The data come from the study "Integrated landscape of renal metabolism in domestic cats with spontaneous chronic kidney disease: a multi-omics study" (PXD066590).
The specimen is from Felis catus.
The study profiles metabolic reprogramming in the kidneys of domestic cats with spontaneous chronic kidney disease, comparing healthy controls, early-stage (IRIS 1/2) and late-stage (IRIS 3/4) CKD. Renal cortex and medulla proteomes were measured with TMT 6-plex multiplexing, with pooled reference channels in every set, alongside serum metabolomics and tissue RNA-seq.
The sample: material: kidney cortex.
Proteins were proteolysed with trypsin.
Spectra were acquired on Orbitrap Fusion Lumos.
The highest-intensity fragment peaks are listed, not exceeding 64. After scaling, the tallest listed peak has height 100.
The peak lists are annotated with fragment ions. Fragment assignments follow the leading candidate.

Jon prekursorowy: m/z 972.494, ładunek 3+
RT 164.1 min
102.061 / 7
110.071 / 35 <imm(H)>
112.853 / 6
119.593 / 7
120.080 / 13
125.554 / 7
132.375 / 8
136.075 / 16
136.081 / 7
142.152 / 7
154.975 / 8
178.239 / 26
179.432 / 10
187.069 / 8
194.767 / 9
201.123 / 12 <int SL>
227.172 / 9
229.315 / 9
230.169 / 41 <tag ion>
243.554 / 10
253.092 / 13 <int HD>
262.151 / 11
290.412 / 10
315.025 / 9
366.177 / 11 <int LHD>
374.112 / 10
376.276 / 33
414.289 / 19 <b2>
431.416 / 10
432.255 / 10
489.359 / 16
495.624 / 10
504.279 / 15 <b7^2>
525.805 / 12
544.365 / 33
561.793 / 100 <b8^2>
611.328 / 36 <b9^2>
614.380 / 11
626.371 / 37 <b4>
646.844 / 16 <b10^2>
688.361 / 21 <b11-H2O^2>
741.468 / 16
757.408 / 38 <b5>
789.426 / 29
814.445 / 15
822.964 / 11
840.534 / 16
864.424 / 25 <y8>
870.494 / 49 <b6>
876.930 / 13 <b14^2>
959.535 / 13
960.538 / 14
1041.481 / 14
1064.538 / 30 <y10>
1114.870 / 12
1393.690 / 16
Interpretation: (tmt)-AIPDMLHDVATETEVSLGSMLAETR
Confidence: 0.99
Close rivals: none
Chemical formula: C121[13C]4H208N31[15N]O43S2 | Calculated mass: 2914.4619 Da | Explained intensity: 51% | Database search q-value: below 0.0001 | Protein: Tudor domain-containing protein (TDRKH, A0ABI7ZAM8) | Position in protein: 505-529 | Taxon: Felis catus | Measured neutral mass: 2914.460 Da